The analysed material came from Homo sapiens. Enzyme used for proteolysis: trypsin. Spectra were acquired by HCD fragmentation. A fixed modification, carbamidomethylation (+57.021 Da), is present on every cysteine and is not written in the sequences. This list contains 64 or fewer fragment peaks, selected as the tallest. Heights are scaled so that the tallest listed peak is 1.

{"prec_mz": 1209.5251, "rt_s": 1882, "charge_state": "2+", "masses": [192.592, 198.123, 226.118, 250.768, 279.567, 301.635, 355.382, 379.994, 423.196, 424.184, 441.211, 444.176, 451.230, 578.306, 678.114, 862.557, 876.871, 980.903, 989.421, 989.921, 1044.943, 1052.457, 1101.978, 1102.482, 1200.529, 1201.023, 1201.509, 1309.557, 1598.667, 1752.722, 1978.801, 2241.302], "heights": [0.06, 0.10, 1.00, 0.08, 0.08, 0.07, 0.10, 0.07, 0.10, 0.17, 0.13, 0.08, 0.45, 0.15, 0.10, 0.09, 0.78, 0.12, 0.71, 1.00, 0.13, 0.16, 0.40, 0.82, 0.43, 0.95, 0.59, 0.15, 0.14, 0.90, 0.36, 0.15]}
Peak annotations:
ion	m/z
y4	578.306
y8	1052.457
y10 +QE	1309.557
y13 +SSD	1598.667
y15 +PG	1752.722
y15^2	876.871
y17^2 +PQ	989.421
y19^2 +PQ	1101.978
b4	441.211
y17-17^2	980.903
y18-17^2	1044.943
b4-18	423.196
b4-17	424.184
p-18^2	1200.529
p-17^2	1201.023
int(PQ-28)	198.123
int(PQ)	226.118
int(PQPQ)	451.230
y17^2+i	989.921
y19^2+i	1102.482
Sequences that fit: {"QSPQPQPGSSDQESEEQ[Deamidated]QQFR": 0.75, "QSPQPQPGSSDQESEEQQQ[Deamidated]FR": 0.15, "anything else": 0.10}
The doubt is over which residue is modified.
Protein: Calpain-3 (CAPN3, P20807)
Observed mass: 2417.036 Da